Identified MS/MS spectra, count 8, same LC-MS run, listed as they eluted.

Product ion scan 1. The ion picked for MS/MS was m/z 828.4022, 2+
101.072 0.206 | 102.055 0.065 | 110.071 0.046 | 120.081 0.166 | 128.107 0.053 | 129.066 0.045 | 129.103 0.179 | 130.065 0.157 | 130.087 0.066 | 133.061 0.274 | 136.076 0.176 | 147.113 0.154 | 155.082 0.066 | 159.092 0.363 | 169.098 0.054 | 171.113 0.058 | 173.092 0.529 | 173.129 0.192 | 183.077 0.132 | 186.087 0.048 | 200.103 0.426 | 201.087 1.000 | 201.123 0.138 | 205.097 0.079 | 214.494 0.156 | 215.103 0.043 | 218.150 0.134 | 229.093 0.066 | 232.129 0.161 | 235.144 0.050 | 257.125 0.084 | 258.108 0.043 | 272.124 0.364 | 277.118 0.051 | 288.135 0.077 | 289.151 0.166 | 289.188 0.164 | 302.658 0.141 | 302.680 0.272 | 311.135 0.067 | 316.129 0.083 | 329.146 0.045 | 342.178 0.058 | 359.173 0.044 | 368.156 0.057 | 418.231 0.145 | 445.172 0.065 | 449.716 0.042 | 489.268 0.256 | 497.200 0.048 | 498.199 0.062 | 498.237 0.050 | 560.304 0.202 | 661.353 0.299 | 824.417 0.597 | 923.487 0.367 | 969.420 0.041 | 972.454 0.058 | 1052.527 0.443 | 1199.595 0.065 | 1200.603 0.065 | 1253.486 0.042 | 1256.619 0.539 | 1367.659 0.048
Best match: AEAQGFEVFSTAEAAK (99%)
Modifications: none
Monoisotopic mass: 1654.7839 Da
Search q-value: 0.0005
Residues the ladder does not order: A1-E2, F9-T11
Peak labels:
101.072 → Q immonium
102.055 → E immonium
120.081 → F immonium
129.103 → y1-H2O+
130.087 → y1-NH3+
147.113 → y1+
173.092 → a2+
183.077 → b2-H2O+
186.087 → internal QG
200.103 → internal AQ
201.087 → b2+
201.123 → y2-NH3+
205.097 → internal GF
218.150 → y2+
257.125 → internal AQG
272.124 → b3+
277.118 → internal FE
289.188 → y3+
311.135 → internal EAQ-H2O
329.146 → internal EAQ
418.231 → y4+
489.268 → y5+
824.417 → y8+
923.487 → y9+
1052.527 → y10+
1199.595 → y11+
1200.603 → y11+ iso1
1256.619 → y12+
1367.659 → y13-NH3+

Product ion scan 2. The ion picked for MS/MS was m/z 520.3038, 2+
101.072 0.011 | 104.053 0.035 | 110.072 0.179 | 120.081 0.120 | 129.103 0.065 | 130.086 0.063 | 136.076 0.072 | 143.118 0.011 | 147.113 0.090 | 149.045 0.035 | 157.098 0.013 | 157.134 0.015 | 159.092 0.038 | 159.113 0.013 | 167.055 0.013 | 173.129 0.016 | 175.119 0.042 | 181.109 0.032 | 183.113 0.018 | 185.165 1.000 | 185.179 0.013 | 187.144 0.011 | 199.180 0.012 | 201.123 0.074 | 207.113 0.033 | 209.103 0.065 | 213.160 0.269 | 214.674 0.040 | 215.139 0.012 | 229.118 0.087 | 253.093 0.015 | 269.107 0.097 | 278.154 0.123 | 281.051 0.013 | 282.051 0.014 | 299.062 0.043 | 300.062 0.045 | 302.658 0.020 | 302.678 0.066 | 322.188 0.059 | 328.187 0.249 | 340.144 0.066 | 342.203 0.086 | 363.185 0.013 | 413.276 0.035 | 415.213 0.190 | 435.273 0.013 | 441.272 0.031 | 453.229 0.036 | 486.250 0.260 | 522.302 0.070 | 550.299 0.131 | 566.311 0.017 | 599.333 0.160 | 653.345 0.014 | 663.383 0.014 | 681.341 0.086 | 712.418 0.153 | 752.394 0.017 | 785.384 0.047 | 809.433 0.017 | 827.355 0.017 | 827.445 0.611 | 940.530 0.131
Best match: VLDIISHSR (90%)
Modifications: none
Monoisotopic mass: 1038.5822 Da
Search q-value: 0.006
Residues the ladder does not order: S6-S8
Peak labels:
110.072 → H immonium
173.129 → internal IS-CO
175.119 → y1+
183.113 → internal IS-H2O
185.165 → a2+
201.123 → internal IS
213.160 → b2+
229.118 → internal LD
328.187 → b3+
342.203 → internal LDI
441.272 → b4+
486.250 → y4+
599.333 → y5+
712.418 → y6+
809.433 → y7-H2O+
827.445 → y7+
940.530 → y8+

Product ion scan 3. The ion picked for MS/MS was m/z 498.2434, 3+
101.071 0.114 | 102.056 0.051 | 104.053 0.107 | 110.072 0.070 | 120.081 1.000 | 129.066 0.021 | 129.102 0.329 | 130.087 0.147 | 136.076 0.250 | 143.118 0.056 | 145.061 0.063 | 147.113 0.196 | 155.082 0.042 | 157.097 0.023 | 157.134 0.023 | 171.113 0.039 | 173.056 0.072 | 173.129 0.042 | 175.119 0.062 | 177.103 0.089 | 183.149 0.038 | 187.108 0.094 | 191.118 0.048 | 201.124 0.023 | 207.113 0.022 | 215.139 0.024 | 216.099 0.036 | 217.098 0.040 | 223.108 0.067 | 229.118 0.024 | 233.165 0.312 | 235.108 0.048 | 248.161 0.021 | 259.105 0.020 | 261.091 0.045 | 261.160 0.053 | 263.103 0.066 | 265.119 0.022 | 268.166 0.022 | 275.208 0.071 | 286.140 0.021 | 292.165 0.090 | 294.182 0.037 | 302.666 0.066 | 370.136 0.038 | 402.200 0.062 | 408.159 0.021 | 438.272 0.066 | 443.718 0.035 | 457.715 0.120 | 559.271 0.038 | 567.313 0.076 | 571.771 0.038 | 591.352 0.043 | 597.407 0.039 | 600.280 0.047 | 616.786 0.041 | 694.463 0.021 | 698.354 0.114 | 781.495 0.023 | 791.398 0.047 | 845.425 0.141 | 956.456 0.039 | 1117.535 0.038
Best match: LFDGSQFMEYKK (99%)
Modifications: none
Monoisotopic mass: 1491.7068 Da
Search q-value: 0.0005
Residues the ladder does not order: L1-F2, G4-Q6
Peak labels:
101.071 → Q immonium
102.056 → E immonium
104.053 → M immonium
120.081 → F immonium
129.102 → y1-H2O+
130.087 → y1-NH3+
136.076 → Y immonium
145.061 → internal GS
147.113 → y1+
173.056 → internal DG
216.099 → internal SQ
233.165 → a2+
235.108 → internal FD-CO
261.091 → internal ME
261.160 → b2+
263.103 → internal FD
275.208 → y2+
292.165 → internal YK
408.159 → internal FME
438.272 → y3+
559.271 → y9++
567.313 → y4+
616.786 → y10++
698.354 → y5+
845.425 → y6+
956.456 → y7-NH3+
1117.535 → y9+

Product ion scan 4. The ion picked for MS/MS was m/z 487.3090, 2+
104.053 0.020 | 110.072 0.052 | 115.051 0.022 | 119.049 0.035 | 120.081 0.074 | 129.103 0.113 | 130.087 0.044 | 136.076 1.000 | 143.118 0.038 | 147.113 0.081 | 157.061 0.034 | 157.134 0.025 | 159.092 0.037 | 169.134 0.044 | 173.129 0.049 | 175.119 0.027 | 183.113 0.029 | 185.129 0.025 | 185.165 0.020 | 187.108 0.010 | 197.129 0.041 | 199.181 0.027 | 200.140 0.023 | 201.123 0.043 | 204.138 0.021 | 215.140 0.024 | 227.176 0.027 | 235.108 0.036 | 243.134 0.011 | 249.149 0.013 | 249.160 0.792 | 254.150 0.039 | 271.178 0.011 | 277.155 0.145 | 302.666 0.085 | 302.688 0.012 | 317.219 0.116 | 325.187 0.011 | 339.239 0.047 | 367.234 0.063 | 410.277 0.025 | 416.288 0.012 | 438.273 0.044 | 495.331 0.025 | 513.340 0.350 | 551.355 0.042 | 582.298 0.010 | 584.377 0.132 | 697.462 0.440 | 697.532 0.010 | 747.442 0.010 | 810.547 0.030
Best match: YIIAPVGLK (99%)
Modifications: none
Monoisotopic mass: 972.6008 Da
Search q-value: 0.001
Residues the ladder does not order: G7-L8
Peak labels:
129.103 → y1-H2O+
130.087 → y1-NH3+
136.076 → Y immonium
147.113 → y1+
157.134 → internal IA-CO
169.134 → internal PV-CO
185.129 → internal IA
197.129 → internal PV
199.181 → internal II-CO
227.176 → internal II
249.160 → a2+
254.150 → internal PVG
277.155 → b2+
317.219 → y3+
325.187 → internal APVG
367.234 → internal PVGL
416.288 → y4+
513.340 → y5+
584.377 → y6+
697.462 → y7+
810.547 → y8+

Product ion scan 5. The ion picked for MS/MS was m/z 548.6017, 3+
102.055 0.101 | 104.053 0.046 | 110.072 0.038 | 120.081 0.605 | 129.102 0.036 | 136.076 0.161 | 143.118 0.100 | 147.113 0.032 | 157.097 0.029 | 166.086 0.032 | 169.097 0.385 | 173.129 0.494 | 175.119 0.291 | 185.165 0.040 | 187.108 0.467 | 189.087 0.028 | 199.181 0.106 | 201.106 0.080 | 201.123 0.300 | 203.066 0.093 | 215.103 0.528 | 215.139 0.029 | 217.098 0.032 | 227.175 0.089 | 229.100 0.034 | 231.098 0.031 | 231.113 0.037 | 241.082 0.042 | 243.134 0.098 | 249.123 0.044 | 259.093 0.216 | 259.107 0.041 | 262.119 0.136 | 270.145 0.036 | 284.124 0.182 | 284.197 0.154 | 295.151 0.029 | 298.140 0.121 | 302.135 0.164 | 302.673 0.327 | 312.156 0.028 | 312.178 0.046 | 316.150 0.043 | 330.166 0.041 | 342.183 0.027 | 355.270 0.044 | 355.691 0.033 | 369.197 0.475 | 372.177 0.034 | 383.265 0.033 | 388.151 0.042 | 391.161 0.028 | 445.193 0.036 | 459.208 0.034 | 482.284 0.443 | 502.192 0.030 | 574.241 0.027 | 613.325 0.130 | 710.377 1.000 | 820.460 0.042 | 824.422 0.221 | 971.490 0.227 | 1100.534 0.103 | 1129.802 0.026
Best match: VDSLEEFNPMLGHR (99%)
Modifications: none
Monoisotopic mass: 1642.7773 Da
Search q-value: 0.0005
Residues the ladder does not order: V1-D2, L4-E5
Peak labels:
102.055 → E immonium
104.053 → M immonium
110.072 → H immonium
120.081 → F immonium
173.129 → internal SL-CO
175.119 → y1+
187.108 → a2+
201.106 → internal PM-CO
201.123 → internal SL
203.066 → internal DS
215.103 → b2+
215.139 → internal LE-CO
229.100 → internal PM
231.098 → internal EE-CO
241.082 → internal EE-H2O
243.134 → internal LE
259.093 → internal EE
262.119 → internal FN
284.124 → b3-H2O+
295.151 → y2-NH3+
298.140 → internal DSL-H2O
302.135 → b3+
312.156 → internal SLE-H2O
312.178 → y2+
316.150 → internal DSL
330.166 → internal SLE
342.183 → internal PML
355.691 → y6++
369.197 → y3+
372.177 → internal LEE
391.161 → internal EFN
445.193 → internal DSLE
459.208 → internal SLEE
482.284 → y4+
613.325 → y5+
710.377 → y6+
824.422 → y7+
971.490 → y8+
1100.534 → y9+

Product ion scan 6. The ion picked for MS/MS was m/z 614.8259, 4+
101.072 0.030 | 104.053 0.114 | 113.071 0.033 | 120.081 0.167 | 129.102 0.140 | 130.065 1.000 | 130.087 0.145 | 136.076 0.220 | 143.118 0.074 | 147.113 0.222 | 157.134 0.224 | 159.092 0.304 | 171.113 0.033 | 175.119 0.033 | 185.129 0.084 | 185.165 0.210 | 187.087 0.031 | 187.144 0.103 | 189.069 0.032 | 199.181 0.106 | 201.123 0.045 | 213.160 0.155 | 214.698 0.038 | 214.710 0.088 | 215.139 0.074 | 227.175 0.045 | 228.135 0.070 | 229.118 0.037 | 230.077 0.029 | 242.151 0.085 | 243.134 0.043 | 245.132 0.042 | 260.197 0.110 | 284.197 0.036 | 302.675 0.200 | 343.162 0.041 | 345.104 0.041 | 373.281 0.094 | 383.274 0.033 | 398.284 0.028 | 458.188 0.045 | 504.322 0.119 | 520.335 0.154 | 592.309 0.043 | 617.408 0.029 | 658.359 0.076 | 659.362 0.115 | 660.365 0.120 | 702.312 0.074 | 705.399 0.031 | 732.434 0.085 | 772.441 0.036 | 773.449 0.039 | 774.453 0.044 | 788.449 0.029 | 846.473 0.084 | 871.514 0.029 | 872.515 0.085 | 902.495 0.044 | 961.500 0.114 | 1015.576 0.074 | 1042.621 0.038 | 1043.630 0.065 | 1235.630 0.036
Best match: IIRHPNYNSWTLDNDIMLIK (99%)
Modifications: none
Monoisotopic mass: 2455.2682 Da
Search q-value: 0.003
Residues the ladder does not order: P5-L12
Peak labels:
104.053 → M immonium
129.102 → y1-H2O+
130.087 → y1-NH3+
136.076 → Y immonium
147.113 → y1+
159.092 → W immonium
187.144 → y3++
199.181 → a2+
227.175 → b2+
260.197 → y2+
343.162 → internal LDN
345.104 → internal DND
373.281 → y3+
383.274 → b3+
458.188 → internal LDND
504.322 → y4+
520.335 → b4+
617.408 → y5+
732.434 → y6+
846.473 → y7+
961.500 → y8+

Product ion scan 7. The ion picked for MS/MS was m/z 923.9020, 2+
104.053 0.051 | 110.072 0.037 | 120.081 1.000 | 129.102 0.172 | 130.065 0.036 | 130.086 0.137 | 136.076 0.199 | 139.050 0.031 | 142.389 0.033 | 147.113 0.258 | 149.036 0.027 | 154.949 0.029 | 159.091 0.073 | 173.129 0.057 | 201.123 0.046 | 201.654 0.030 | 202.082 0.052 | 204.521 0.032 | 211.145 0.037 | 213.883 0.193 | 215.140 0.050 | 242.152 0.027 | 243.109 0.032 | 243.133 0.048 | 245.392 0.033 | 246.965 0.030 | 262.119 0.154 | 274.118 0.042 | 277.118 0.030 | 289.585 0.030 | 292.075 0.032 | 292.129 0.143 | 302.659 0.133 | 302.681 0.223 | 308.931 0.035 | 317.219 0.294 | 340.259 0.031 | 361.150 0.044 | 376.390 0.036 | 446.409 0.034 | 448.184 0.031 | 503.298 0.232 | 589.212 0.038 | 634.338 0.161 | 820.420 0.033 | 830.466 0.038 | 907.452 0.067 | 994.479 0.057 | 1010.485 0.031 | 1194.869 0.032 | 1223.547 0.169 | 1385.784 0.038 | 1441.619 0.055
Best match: SGFNSMDNSSWMWGLK (99%)
Modifications: none
Monoisotopic mass: 1845.7814 Da
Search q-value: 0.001
Residues the ladder does not order: S1-F3, S5-M6, D7-N8, G14-L15
Peak labels:
104.053 → M immonium
120.081 → F immonium
129.102 → y1-H2O+
130.086 → y1-NH3+
147.113 → y1+
159.091 → W immonium
202.082 → internal NS
262.119 → internal FN
274.118 → b3-H2O+
292.129 → b3+
317.219 → y3+
361.150 → internal SSW
503.298 → y4+
634.338 → y5+
820.420 → y6+
907.452 → y7+
994.479 → y8+
1223.547 → y10+
1441.619 → y12+

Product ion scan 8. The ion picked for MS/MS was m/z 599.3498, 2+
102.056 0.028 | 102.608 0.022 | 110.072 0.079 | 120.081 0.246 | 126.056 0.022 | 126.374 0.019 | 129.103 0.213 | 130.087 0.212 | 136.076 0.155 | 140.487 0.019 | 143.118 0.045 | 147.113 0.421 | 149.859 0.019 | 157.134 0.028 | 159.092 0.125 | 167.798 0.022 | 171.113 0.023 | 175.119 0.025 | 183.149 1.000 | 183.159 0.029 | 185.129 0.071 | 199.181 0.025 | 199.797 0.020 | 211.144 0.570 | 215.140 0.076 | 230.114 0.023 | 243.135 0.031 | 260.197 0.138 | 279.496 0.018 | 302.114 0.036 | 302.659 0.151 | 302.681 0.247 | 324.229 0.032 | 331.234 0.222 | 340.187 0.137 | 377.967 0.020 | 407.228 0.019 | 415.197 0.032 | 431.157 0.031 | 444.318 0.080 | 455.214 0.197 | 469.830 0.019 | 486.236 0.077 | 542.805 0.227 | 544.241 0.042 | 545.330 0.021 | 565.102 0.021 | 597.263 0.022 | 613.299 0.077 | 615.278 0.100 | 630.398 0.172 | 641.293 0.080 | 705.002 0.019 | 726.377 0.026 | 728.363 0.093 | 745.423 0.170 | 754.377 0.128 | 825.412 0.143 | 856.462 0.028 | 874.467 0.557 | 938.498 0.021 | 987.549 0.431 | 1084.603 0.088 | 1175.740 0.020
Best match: LPLEDWIAIK (99%)
Modifications: none
Monoisotopic mass: 1196.6805 Da
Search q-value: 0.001
Residues the ladder does not order: none
Peak labels:
102.056 → E immonium
129.103 → y1-H2O+
130.087 → y1-NH3+
147.113 → y1+
157.134 → internal IA-CO
159.092 → W immonium
183.149 → a2+
185.129 → internal IA
211.144 → b2+
215.140 → internal LE-CO
243.135 → internal LE
260.197 → y2+
302.114 → internal DW
324.229 → b3+
331.234 → y3+
340.187 → internal PLE
415.197 → internal DWI
431.157 → internal EDW
444.318 → y4+
455.214 → internal PLED
486.236 → internal DWIA
542.805 → y9++
544.241 → internal LEDW
630.398 → y5+
641.293 → internal PLEDW
726.377 → a6+
745.423 → y6+
754.377 → b6+
856.462 → y7-H2O+
874.467 → y7+
938.498 → b8+
987.549 → y8+
1084.603 → y9+

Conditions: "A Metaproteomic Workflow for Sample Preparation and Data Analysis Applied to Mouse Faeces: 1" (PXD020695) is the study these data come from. Experimental condition: organism: mouse gut metagenome; material: faeces. Protein cleavage by trypsin. How were the spectra acquired? On Q Exactive HF, using HCD.